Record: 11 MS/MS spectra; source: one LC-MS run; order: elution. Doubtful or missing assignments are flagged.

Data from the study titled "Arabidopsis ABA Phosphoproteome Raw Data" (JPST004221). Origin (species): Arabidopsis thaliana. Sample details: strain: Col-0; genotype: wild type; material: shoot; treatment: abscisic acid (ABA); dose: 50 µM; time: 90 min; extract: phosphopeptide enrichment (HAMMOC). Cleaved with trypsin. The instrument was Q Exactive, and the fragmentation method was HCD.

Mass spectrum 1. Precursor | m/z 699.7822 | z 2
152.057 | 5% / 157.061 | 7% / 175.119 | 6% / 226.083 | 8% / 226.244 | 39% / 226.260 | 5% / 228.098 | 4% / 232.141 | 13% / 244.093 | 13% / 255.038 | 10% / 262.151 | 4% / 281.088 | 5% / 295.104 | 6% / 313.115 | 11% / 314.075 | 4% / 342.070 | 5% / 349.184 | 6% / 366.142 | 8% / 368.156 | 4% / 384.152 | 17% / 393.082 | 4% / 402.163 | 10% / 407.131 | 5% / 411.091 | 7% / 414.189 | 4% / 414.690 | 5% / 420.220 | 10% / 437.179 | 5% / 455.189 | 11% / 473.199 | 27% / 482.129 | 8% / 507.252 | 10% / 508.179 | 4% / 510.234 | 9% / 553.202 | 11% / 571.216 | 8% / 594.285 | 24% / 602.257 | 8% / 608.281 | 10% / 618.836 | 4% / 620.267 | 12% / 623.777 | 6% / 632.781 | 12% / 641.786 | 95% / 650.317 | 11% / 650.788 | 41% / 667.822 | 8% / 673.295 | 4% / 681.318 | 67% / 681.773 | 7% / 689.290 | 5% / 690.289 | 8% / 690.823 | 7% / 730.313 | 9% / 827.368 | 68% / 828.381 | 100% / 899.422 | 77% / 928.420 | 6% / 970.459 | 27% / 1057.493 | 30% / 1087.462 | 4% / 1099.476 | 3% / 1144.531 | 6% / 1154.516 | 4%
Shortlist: {"SS[+79.9663]SSAAFSSSASSR": 0.50, "S[+79.9663]SSSAAFSSSASSR": 0.50}
Taxon: Arabidopsis thaliana
Matched peaks (best match): {"828.381": "y(8)", "899.422": "y(9)", "681.318": "y(7)", "650.788": "precursor-H3PO4(2+)", "1057.493": "y(11)", "970.459": "y(10)", "473.199": "b(6)-H3PO4", "594.285": "y(6)", "244.093": "b(3)-H3PO4", "620.267": "b(7)-H3PO4", "507.252": "y(5)", "255.038": "b(2)", "402.163": "b(5)-H3PO4", "420.220": "y(4)", "482.129": "b(5)-H2O", "157.061": "b(2)-H3PO4", "411.091": "b(4)-H2O", "1144.531": "y(12)", "175.119": "y(1)", "349.184": "y(3)", "342.070": "b(3)", "314.075": "a(3)", "262.151": "y(2)"}

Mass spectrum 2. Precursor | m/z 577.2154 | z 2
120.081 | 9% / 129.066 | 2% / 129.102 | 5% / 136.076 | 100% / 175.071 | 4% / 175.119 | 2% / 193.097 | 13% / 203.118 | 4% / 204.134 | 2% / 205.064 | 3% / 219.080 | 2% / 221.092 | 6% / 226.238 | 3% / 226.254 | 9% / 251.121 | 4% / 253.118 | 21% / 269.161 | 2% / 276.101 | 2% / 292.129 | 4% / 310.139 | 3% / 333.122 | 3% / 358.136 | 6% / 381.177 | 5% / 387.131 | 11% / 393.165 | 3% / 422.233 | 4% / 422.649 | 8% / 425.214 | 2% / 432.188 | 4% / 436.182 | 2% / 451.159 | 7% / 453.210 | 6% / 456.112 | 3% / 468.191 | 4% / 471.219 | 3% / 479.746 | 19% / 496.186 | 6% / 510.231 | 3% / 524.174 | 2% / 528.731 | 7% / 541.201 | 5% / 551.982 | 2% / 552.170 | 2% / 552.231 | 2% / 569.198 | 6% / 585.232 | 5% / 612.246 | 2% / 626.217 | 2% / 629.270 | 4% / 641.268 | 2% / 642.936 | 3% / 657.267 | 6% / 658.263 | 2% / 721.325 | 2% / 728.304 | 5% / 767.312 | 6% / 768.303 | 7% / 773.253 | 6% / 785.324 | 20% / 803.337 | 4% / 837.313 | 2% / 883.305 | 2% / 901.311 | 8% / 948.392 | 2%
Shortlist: {"SSS[+79.9663]NIGM[+15.9949]AGYA": 0.75, "S[+79.9663]SSNIGM[+15.9949]AGYA": 0.15, "SS[+79.9663]SNIGM[+15.9949]AGYA": 0.10}
Matched peaks (best match): {"136.076": "imm(Y)", "253.118": "y(2)", "193.097": "int(GY-CO)", "901.311": "b(9)", "358.136": "b(4)-H3PO4", "773.253": "b(7)", "221.092": "int(GY)", "569.198": "b(5)", "585.232": "y(6)", "381.177": "y(4)", "541.201": "a(5)", "803.337": "b(9)-H3PO4", "292.129": "y(3)-H2O", "175.071": "b(2)", "432.188": "int(NIGM[+15.9949])", "471.219": "b(5)-H3PO4", "310.139": "y(3)", "333.122": "int(GM[+15.9949]AG)", "456.112": "b(4)", "205.064": "int(GM[+15.9949])", "552.170": "b(5)-NH3", "276.101": "int(GM[+15.9949]A)", "129.066": "int(AG)", "626.217": "b(6)", "883.305": "b(9)-H2O", "219.080": "int(M[+15.9949]A)", "837.313": "b(9)-CH4SO"}

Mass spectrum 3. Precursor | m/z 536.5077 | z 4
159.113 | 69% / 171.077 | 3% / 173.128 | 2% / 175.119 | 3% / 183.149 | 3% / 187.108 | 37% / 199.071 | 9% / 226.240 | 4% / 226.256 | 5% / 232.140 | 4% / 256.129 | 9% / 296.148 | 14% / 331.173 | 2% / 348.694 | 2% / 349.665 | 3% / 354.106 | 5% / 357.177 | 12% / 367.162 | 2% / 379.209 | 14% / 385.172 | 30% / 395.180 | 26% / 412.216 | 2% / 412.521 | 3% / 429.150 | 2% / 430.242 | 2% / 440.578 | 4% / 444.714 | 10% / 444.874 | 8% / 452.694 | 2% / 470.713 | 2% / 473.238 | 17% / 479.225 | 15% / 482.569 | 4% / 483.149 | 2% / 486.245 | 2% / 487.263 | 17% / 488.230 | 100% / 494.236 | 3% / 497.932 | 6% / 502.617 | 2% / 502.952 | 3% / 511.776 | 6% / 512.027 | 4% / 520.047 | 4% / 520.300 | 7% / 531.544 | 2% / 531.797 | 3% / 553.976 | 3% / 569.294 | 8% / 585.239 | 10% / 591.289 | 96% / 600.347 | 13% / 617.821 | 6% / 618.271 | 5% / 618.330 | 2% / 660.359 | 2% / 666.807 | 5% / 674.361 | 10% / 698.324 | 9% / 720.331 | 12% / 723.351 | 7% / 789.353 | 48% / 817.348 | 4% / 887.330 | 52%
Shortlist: {"KS[+79.9663]IDKPPHHDPILGVS[+79.9663]SR": 0.50, "KS[+79.9663]IDKPPHHDPILGVSS[+79.9663]R": 0.45}
Matched peaks (best match): {"487.263": "y(5)-H3PO4", "600.347": "y(6)-H3PO4", "585.239": "y(5)", "674.361": "b(12)-H3PO4(2+)", "698.324": "y(6)", "444.874": "b(11)(3+)", "569.294": "b(10)-H3PO4(2+)", "723.351": "b(12)(2+)", "617.821": "b(11)-H3PO4(2+)", "511.776": "b(9)-H3PO4(2+)", "666.807": "b(11)(2+)", "482.569": "b(12)(3+)", "349.665": "y(6)(2+)", "412.521": "b(10)(3+)", "175.119": "y(1)", "331.173": "y(3)-H3PO4", "430.242": "y(4)-H3PO4", "429.150": "y(3)"}

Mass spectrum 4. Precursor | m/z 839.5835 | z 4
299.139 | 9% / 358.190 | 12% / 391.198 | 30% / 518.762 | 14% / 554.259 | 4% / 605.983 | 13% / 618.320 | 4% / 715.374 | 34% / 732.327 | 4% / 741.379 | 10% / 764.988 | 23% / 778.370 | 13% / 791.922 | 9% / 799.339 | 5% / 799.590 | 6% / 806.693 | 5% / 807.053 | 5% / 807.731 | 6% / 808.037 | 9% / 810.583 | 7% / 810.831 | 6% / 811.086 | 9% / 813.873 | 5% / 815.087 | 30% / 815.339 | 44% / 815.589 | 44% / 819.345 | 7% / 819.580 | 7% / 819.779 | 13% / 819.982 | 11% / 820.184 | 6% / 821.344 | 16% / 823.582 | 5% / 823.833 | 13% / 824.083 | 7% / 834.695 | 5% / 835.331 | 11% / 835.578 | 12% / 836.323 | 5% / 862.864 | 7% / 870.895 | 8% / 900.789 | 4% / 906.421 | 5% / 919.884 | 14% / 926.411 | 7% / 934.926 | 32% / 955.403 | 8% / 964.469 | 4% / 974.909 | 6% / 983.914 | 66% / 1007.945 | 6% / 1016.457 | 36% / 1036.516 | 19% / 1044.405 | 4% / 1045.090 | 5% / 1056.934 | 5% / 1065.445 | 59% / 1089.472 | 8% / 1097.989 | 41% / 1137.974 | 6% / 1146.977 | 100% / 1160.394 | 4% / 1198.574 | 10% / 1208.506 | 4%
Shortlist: {"SHSENEGY[+79.9663]NSSDEHM[+15.9949]PC[+57.0215]YVPSHPGSGLER": 0.30, "S[+79.9663]HSENEGYNSSDEHM[+15.9949]PC[+57.0215]YVPSHPGSGLER": 0.25}
Matched peaks (best match): {"815.339": "precursor-H3PO4(4+) M+1", "815.589": "precursor-H3PO4(4+) M+2", "715.374": "y(7)", "815.087": "precursor-H3PO4(4+)", "1036.516": "y(10)", "518.762": "y(10)(2+)", "778.370": "y(14)(2+)", "823.833": "precursor-CH4SO(4+) M+1", "835.578": "precursor-NH3(4+) M+1", "358.190": "y(7)(2+)", "835.331": "precursor-NH3(4+)", "824.083": "precursor-CH4SO(4+) M+2", "823.582": "precursor-CH4SO(4+)", "1044.405": "y(27)(3+)", "900.789": "b(15)(2+)", "1160.394": "b(19)(2+)", "618.320": "y(6)"}

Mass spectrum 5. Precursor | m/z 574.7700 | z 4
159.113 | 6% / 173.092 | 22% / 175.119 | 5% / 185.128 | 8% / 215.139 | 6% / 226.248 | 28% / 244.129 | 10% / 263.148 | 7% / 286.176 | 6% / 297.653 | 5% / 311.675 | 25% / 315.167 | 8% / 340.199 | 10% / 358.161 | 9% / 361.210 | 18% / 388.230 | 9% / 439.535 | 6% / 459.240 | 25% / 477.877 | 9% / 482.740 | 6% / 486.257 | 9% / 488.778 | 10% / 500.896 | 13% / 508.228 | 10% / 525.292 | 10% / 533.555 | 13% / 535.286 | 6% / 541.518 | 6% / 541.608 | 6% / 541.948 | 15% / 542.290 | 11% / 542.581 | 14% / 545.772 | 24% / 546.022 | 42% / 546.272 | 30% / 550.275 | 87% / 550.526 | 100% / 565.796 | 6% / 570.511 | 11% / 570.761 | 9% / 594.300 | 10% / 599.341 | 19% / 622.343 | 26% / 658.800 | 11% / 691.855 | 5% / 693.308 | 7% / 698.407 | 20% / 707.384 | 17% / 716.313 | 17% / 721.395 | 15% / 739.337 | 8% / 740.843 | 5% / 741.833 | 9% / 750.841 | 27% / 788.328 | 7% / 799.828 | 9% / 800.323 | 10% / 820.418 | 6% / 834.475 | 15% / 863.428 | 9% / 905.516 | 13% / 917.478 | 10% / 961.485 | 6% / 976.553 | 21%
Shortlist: {"KLEDIVPSS[+79.9663]HNC[+57.0215]DVPHVNR": 0.90, "KLEDIVPS[+79.9663]SHNC[+57.0215]DVPHVNR": 0.10}
Modified residues: phosphorylation on S9 and carbamidomethylation on C12; Theoretical neutral mass: 2295.0467 Da; Matched intensity: 47%; Backbone bonds with an ion: 8 of 18
Matched peaks (best match): {"550.526": "precursor-H3PO4(4+) M+1", "550.275": "precursor-H3PO4(4+)", "750.841": "y(13)-H3PO4(2+)", "622.343": "y(5)", "311.675": "y(5)(2+)", "698.407": "b(6)", "599.341": "b(5)", "361.210": "y(6)(2+)", "533.555": "y(13)(3+)", "658.800": "y(11)-H3PO4(2+)", "570.511": "precursor-NH3(4+)", "525.292": "y(4)", "800.323": "y(13)(2+) M+1", "486.257": "b(4)", "799.828": "y(13)(2+)", "570.761": "precursor-NH3(4+) M+1", "358.161": "int(LED)", "388.230": "y(3)", "739.337": "b(13)-H3PO4(2+)", "263.148": "y(4)(2+)", "788.328": "b(13)(2+)", "175.119": "y(1)"}

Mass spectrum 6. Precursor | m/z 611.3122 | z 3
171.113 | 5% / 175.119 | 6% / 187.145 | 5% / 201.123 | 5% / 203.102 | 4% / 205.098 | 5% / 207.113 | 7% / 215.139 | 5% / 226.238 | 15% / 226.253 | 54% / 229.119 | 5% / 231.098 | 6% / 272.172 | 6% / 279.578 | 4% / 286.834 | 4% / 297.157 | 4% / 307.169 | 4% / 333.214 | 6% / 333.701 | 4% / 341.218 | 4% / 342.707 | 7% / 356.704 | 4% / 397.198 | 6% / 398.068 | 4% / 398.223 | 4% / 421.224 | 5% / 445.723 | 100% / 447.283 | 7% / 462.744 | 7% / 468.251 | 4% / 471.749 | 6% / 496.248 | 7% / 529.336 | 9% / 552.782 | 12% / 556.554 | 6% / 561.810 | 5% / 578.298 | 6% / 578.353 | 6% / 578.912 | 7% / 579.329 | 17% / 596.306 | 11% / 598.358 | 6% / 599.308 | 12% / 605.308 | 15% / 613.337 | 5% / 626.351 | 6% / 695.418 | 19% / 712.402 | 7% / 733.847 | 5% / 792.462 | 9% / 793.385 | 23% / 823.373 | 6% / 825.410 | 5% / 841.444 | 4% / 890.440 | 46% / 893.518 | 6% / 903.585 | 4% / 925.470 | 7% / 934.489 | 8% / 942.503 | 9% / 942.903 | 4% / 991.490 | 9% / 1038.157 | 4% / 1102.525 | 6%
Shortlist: {"QKNELVETPPS[+79.9663]PVSVK": 0.99}
Modified residues: phosphorylation on S11; Theoretical neutral mass: 1830.9128 Da; Matched intensity: 53%; Backbone bonds with an ion: 7 of 15; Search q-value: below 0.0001
Matched peaks: {"445.723": "y(8)(2+)", "890.440": "y(8)", "793.385": "y(7)", "605.308": "precursor-H2O(3+)", "596.306": "b(5)-NH3", "792.462": "y(8)-H3PO4", "991.490": "y(9)", "529.336": "y(5)", "496.248": "y(9)(2+)", "462.744": "b(8)-H2O(2+)", "712.402": "b(6)", "925.470": "b(8)-NH3", "471.749": "b(8)(2+)", "397.198": "y(7)(2+)", "598.358": "y(6)-H3PO4", "231.098": "int(ET)", "333.214": "y(3)", "1102.525": "y(10)-H2O", "893.518": "y(9)-H3PO4", "201.123": "int(VE-CO)", "613.337": "b(5)", "229.119": "int(VE)", "421.224": "b(7)(2+)", "203.102": "int(ET-CO)", "841.444": "b(7)", "307.169": "b(5)(2+)", "356.704": "b(6)(2+)"}

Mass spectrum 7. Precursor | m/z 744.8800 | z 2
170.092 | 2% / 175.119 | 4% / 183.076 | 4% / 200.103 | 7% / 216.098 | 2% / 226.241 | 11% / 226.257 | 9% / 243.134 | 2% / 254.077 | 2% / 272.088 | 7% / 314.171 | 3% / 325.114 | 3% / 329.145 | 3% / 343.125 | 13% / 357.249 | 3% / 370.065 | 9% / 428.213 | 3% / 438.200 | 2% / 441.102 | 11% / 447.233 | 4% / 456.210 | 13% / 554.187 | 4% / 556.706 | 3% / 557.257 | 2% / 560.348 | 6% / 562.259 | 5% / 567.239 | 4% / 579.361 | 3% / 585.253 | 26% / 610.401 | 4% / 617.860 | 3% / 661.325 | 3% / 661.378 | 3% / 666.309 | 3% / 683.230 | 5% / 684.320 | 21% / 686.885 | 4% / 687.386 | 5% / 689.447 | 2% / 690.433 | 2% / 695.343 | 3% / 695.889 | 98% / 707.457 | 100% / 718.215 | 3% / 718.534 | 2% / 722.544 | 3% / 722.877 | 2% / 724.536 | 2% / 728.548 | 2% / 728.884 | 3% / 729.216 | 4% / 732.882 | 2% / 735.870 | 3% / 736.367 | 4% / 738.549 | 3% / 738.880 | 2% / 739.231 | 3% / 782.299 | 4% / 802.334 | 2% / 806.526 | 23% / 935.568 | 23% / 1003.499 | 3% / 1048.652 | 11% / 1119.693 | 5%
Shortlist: {"S[+79.9663]SDALEVPPRPIK": 0.95}
Modified residues: phosphorylation on S1; Theoretical neutral mass: 1487.7385 Da; Matched intensity: 75%; Backbone bonds with an ion: 9 of 12; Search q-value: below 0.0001
Matched peaks: {"707.457": "y(6)", "695.889": "precursor-H3PO4(2+)", "585.253": "b(6)-H3PO4", "806.526": "y(7)", "935.568": "y(8)", "684.320": "b(7)-H3PO4", "343.125": "b(4)-H3PO4", "456.210": "b(5)-H3PO4", "1048.652": "y(9)", "441.102": "b(4)", "370.065": "b(3)", "272.088": "b(3)-H3PO4", "560.348": "y(10)(2+)", "683.230": "b(6)", "1119.693": "y(10)", "554.187": "b(5)", "610.401": "y(5)", "782.299": "b(7)", "736.367": "precursor-NH3(2+)", "735.870": "precursor-H2O(2+)", "314.171": "int(ALE)", "661.378": "y(12)(2+)", "617.860": "y(11)(2+)", "357.249": "y(3)", "690.433": "y(6)-NH3", "243.134": "int(LE)"}

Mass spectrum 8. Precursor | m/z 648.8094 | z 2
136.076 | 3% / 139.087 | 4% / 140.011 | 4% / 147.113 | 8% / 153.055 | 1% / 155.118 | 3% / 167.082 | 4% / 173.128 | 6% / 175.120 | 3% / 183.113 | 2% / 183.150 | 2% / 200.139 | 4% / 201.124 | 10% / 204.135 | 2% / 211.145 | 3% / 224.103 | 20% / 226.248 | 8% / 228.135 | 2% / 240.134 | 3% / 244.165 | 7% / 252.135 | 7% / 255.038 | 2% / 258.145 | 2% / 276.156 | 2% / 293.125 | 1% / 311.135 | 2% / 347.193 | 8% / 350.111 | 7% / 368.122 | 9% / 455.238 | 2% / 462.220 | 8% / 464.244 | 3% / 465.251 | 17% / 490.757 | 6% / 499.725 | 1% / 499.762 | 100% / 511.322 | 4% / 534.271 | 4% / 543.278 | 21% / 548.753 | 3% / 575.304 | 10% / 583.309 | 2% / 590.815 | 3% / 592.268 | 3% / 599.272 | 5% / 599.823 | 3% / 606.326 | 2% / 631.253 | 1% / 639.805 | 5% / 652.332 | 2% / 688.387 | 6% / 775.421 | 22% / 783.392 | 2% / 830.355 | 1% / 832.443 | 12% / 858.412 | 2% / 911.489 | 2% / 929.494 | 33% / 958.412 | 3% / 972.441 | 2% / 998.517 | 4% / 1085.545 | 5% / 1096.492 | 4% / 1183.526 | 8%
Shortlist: {"ISS[+79.9663]PGSILDAEK": 0.99}
Modified residues: phosphorylation on S3; Theoretical neutral mass: 1295.6010 Da; Matched intensity: 72%; Backbone bonds with an ion: 11 of 11; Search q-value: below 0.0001
Matched peaks: {"499.762": "y(10)-H3PO4(2+)", "929.494": "y(9)", "775.421": "y(7)", "543.278": "y(11)-H3PO4(2+)", "465.251": "y(9)(2+)", "832.443": "y(8)", "201.124": "b(2)", "575.304": "y(5)", "368.122": "b(3)", "462.220": "y(4)", "147.113": "y(1)", "1183.526": "y(11)", "347.193": "y(3)", "350.111": "b(3)-H2O", "688.387": "y(6)", "173.128": "a(2)", "1085.545": "y(11)-H3PO4", "639.805": "precursor-H2O(2+)", "1096.492": "y(10)", "998.517": "y(10)-H3PO4", "592.268": "y(11)(2+)", "599.823": "precursor-H3PO4(2+)", "548.753": "y(10)(2+)", "183.113": "b(2)-H2O", "258.145": "y(2)-H2O", "911.489": "y(9)-H2O", "583.309": "int(PGSILD)", "255.038": "int(SS[+79.9663])", "276.156": "y(2)"}

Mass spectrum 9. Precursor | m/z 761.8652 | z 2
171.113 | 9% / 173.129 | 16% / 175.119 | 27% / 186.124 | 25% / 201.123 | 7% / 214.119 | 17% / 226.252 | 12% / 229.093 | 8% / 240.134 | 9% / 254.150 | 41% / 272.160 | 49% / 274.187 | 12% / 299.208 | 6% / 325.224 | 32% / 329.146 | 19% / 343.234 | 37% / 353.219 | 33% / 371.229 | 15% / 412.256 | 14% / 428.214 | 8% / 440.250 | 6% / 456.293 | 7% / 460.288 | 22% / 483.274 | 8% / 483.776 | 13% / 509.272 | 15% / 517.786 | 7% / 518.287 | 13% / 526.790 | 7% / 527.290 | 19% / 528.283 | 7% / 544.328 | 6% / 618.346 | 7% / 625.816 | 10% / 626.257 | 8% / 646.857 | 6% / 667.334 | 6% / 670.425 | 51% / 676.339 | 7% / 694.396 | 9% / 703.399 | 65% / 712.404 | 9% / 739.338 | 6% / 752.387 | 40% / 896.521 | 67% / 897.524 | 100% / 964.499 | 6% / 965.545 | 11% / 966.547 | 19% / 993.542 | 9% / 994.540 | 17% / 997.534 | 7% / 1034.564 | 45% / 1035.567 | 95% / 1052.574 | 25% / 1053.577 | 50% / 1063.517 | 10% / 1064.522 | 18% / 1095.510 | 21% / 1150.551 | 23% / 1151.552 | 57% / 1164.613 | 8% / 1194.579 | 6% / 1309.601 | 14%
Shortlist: {"NVDVGDALISQS[+79.9663]PK": 0.80, "NVDVGDALIS[+79.9663]QSPK": 0.10}
Matched peaks (best match): {"186.124": "a(2)", "1095.510": "y(10)", "329.146": "b(3)", "214.119": "b(2)", "1309.601": "y(12)", "626.257": "y(5)", "428.214": "b(4)", "528.283": "y(5)-H3PO4", "997.534": "y(10)-H3PO4", "1194.579": "y(11)", "739.338": "y(6)"}

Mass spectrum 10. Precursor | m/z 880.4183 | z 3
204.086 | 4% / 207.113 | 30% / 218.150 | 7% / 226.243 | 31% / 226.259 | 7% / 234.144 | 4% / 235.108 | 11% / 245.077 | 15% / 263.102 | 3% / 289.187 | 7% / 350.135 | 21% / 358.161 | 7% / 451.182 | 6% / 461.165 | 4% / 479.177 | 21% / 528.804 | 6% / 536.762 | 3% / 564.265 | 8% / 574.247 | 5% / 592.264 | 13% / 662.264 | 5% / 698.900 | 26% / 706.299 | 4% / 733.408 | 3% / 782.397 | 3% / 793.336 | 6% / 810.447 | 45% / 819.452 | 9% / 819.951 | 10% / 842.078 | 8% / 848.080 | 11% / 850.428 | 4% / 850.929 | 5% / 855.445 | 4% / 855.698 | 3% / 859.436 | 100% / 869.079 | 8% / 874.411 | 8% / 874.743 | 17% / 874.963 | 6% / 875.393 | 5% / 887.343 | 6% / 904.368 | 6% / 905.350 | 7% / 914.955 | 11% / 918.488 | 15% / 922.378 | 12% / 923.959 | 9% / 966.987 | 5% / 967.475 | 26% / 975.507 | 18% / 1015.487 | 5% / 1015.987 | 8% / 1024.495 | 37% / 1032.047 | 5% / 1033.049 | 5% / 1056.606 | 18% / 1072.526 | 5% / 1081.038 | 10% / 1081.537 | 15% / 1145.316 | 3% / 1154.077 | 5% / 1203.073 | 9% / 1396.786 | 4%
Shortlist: {"SFDELNSEPGS[+79.9663]PSRPGTSIGAAIAAK": 0.90}
Modified residues: phosphorylation on S11; Theoretical neutral mass: 2638.2276 Da; Matched intensity: 83%; Backbone bonds with an ion: 12 of 25; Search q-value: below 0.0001
Matched peaks: {"859.436": "y(18)(2+)", "810.447": "y(18)-H3PO4(2+)", "1024.495": "y(21)(2+)", "207.113": "a(2)", "967.475": "y(20)(2+)", "698.900": "y(15)(2+)", "479.177": "b(4)", "350.135": "b(3)", "1056.606": "y(12)", "975.507": "y(21)-H3PO4(2+)", "874.743": "precursor-NH3(3+)", "1081.537": "y(22)(2+) M+1", "918.488": "y(20)-H3PO4(2+)", "245.077": "int(DE)", "592.264": "b(5)", "922.378": "b(8)", "235.108": "b(2)", "914.955": "y(19)-H2O(2+)", "1081.038": "y(22)(2+)", "923.959": "y(19)(2+)", "1203.073": "y(24)(2+)", "564.265": "a(5)", "874.411": "precursor-H2O(3+)", "1015.987": "y(21)-NH3(2+)", "905.350": "b(8)-NH3", "218.150": "y(2)", "289.187": "y(3)", "358.161": "int(DEL)", "451.182": "a(4)", "904.368": "b(8)-H2O", "528.804": "y(12)(2+)", "793.336": "b(7)", "874.963": "y(19)-H3PO4(2+)", "1072.526": "y(22)-NH3(2+)", "1015.487": "y(21)-H2O(2+)", "1154.077": "y(24)-H3PO4(2+)", "662.264": "int(PGS[+79.9663]PSR)", "850.929": "y(18)-NH3(2+)", "574.247": "b(5)-H2O", "1032.047": "y(22)-H3PO4(2+)", "1396.786": "y(15)", "461.165": "b(4)-H2O", "850.428": "y(18)-H2O(2+)", "706.299": "b(6)", "733.408": "y(16)-H3PO4(2+)", "782.397": "y(16)(2+)", "263.102": "int(FD)"}

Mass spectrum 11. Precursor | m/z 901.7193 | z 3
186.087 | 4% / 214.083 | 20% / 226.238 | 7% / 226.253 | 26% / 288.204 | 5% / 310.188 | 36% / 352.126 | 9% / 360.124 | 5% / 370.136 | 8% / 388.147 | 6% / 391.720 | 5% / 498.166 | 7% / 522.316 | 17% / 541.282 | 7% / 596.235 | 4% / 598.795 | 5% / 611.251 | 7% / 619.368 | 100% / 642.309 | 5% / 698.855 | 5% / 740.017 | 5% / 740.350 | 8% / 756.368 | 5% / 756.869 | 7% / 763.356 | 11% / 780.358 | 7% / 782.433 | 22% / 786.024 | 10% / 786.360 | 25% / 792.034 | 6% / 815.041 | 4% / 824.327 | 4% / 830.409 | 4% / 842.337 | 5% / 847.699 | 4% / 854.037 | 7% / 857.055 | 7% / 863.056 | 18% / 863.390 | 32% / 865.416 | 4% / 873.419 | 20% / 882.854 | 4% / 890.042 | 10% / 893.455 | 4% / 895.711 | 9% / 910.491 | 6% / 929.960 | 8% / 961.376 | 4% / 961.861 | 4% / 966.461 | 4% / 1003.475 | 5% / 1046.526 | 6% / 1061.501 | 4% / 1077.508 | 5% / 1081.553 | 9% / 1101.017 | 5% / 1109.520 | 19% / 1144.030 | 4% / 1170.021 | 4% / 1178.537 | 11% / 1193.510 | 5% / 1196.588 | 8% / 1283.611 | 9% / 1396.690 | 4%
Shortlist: {"GSSSS[+79.9663]PDM[+15.9949]ISFDLSDGNQYPPHLR": 0.90}
Modified residues: phosphorylation on S5 and oxidation on M8; Theoretical neutral mass: 2702.1320 Da; Matched intensity: 54%; Backbone bonds with an ion: 14 of 23
Matched peaks: {"619.368": "y(5)", "310.188": "y(5)(2+)", "782.433": "y(6)", "214.083": "b(3)-H2O", "873.419": "y(15)(2+)", "1109.520": "y(19)(2+)", "522.316": "y(4)", "1081.553": "y(9)", "895.711": "precursor-H2O(3+)", "1283.611": "y(11)", "929.960": "y(16)(2+)", "1196.588": "y(10)", "756.869": "y(13)(2+) M+1", "541.282": "y(9)(2+)", "910.491": "y(7)", "388.147": "b(5)-H3PO4", "391.720": "y(6)(2+)", "1003.475": "y(17)(2+)", "288.204": "y(2)", "756.368": "y(13)(2+)", "698.855": "y(12)(2+)", "360.124": "int(PDM[+15.9949])", "642.309": "y(11)(2+)", "598.795": "y(10)(2+)", "1396.690": "y(12)", "1144.030": "y(20)-H3PO4(2+)"}